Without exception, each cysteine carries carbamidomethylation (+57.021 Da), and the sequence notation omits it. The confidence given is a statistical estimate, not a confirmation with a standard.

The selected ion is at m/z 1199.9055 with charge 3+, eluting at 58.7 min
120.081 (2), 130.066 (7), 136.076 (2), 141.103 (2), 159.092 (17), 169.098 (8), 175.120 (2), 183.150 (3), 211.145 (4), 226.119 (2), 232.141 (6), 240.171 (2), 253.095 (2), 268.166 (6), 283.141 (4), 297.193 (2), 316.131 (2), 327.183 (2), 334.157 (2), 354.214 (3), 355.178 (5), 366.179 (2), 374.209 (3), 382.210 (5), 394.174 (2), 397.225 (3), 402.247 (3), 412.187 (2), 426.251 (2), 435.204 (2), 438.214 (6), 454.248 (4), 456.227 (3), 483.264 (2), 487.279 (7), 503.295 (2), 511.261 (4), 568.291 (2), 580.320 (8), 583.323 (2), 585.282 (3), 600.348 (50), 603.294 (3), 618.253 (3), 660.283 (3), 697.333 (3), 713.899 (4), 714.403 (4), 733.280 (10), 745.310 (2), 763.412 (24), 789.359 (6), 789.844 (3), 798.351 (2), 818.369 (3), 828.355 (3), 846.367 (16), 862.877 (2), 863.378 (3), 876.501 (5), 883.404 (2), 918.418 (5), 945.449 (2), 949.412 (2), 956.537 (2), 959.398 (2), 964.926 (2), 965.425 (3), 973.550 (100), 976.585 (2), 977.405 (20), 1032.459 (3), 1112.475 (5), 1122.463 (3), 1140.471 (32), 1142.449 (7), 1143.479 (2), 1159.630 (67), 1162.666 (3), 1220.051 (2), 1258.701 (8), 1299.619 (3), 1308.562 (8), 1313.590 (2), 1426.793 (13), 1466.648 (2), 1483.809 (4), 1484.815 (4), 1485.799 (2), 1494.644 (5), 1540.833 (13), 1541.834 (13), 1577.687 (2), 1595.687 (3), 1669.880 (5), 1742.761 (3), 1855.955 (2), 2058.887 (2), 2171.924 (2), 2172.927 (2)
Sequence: TSEYHDIMYPAWTFWEGGPAVWPIYPTGLGR [99%]
Formula: C172H233N39O45S; Error: +2.3 ppm; Intensity explained: 86%; Bond coverage: 23 of 30; From protein: Protein O-glucosyltransferase 1 (POGLUT1, Q8NBL1); Measured neutral mass: 3596.695 Da; Order not fixed by the main ion series: T1-H5, P10-A11, P19-A20, G28-L29
Peak identities: 120.081 -> immonium F | 136.076 -> immonium Y | 141.103 -> int PA-CO | 159.092 -> immonium W | 169.098 -> int PA | 175.120 -> y1 | 183.150 -> int PI-CO | 211.145 -> int PI | 226.119 -> int GPA | 232.141 -> y2 | 253.095 -> int HD | 268.166 -> int PAV | 283.141 -> int GGPA | 316.131 -> int WE | 334.157 -> int FW | 355.178 -> int PAW | 366.179 -> int HDI | 374.209 -> int PIY | 382.210 -> y7(2+) | 397.225 -> int WPI | 402.247 -> y4 | 435.204 -> int WTF | 454.248 -> int PAVW | 456.227 -> int PAWT | 487.279 -> y9(2+) | 503.295 -> y5 | 580.320 -> y10(2+) | 583.323 -> y6-NH3 | 600.348 -> y6 | 603.294 -> int PAWTF | 618.253 -> b5 | 713.899 -> y13(2+) | 714.403 -> y13(2+) isotope | 733.280 -> b6 | 763.412 -> y7 | 798.351 -> b13(2+) | 818.369 -> a7 | 828.355 -> b7-H2O | 846.367 -> b7 | 862.877 -> b14-H2O(2+) | 863.378 -> b14-H2O(2+) isotope | 876.501 -> y8 | 949.412 -> a8 | 959.398 -> b8-H2O | 964.926 -> b15(2+) | 965.425 -> b15(2+) isotope | 973.550 -> y9 | 977.405 -> b8 | 1112.475 -> a9 | 1122.463 -> b9-H2O | 1140.471 -> b9 | 1159.630 -> y10 | 1220.051 -> b21(2+) | 1258.701 -> y11 | 1308.562 -> b11 | 1426.793 -> y13 | 1466.648 -> a12 | 1483.809 -> y14 | 1484.815 -> y14 isotope | 1494.644 -> b12 | 1540.833 -> y15 | 1541.834 -> y15 isotope | 1577.687 -> b13-H2O | 1595.687 -> b13 | 1669.880 -> y16 | 1742.761 -> b14 | 1855.955 -> y17 | 2171.924 -> b18 | 2172.927 -> b18 isotope

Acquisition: Organism of origin: Homo sapiens. The digesting enzyme was trypsin. Tandem mass spectra were obtained by HCD.